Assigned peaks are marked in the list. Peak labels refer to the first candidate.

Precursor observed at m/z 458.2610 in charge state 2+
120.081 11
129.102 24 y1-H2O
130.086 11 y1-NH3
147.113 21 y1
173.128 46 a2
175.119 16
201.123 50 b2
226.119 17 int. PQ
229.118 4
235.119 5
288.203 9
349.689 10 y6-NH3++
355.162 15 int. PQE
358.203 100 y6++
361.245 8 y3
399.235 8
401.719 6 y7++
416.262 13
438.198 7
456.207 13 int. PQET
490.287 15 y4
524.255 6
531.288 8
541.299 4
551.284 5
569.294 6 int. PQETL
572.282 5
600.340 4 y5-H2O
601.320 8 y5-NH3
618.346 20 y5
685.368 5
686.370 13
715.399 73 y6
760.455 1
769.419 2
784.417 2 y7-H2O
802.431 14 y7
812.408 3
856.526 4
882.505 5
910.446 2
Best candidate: LSPQETLK
Reliability: very high
Mods: none | Elemental formula: C40H70N10O14 | Calculated monoisotopic mass: 914.5073 Da | Precursor mass error: +0.2 ppm | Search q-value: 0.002 | Source protein: Mitochondrial genome maintenance exonuclease 1 (MGME1, Q9BQP7) | Neutral mass: 914.507 Da | Specificity: one end was not made by the enzyme | Residues the ladder does not order: T6-L7

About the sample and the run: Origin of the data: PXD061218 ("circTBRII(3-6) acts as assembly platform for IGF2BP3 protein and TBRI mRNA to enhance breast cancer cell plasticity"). Material from Homo sapiens was analysed. Sample details: strain: MDA-MB-231; material: cell lysate; extract: RNA pull-down with biotinylated antisense probe, on-bead tryptic digest. Protease for the digest: trypsin. Fragmentation was carried out by HCD, with Orbitrap Exploris 480 as the instrument.